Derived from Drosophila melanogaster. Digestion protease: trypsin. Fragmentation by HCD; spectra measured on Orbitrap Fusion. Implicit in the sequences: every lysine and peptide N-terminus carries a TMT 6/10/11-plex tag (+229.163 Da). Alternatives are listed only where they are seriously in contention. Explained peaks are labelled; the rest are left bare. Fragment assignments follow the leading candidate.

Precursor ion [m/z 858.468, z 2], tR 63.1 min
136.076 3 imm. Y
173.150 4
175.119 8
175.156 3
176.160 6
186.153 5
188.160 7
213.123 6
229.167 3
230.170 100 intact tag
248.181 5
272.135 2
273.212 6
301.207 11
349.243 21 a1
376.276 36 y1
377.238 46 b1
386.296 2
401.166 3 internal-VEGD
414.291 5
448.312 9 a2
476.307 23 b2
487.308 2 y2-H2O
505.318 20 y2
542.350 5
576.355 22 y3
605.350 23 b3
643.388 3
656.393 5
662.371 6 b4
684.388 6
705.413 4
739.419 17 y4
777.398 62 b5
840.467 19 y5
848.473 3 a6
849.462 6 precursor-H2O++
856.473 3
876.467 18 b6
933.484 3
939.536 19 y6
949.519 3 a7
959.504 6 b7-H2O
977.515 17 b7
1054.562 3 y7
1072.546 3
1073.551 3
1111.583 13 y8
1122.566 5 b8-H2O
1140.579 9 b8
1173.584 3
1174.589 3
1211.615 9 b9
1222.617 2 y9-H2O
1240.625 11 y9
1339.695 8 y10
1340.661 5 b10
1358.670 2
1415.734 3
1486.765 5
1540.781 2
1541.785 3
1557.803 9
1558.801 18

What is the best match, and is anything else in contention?
FVEGDVTYAEK (firm)

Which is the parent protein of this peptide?
T-complex protein 1 subunit theta (CCT8, Q7K3J0), residues 226 to 236.

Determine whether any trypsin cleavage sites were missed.
No site was missed.

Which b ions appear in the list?
b1, b2, b3, b4, b5, b6, b7, b8, b9 and b10.